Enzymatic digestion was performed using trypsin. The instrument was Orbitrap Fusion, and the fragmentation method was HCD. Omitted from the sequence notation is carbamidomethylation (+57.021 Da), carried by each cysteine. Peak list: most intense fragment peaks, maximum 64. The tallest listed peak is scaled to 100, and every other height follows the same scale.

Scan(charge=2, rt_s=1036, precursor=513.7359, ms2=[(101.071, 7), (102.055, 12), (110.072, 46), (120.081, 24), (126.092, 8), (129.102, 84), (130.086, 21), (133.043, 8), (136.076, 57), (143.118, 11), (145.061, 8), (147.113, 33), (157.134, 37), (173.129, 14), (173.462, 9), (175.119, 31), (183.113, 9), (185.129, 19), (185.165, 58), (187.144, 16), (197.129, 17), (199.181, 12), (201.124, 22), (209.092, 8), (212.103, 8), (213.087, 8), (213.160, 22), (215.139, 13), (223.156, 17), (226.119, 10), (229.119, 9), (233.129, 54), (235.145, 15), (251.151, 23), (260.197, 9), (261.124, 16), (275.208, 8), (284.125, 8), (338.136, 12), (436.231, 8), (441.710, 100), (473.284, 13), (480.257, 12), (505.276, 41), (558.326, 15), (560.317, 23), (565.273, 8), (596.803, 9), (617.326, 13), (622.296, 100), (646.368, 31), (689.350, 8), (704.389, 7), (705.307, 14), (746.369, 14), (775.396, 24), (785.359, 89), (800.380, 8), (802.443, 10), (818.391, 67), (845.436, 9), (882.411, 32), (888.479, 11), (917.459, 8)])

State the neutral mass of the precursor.
A neutral mass of 1025.457 Da follows from (m/z − 1.00728) × 2.

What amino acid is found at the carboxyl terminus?
Arginine, symbol R.

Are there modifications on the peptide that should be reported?
Modifications to report: none.

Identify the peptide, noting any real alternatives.
GSPYGENFR
Confidence: almost certain, 99%
Also possible: -

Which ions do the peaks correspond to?
175.12,y1 +R
436.23,y3 +NF
565.27,y4 +E
622.30,y5 +G
785.36,y6 +Y
882.41,y7 +P
441.71,y7^2+
145.06,b2 +GS
102.06,E immonium
120.08,F immonium
136.08,Y immonium

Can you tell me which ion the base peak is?
m/z 622.296 is due to y5, that is, the last 5 residues (GENFR), charge 1+.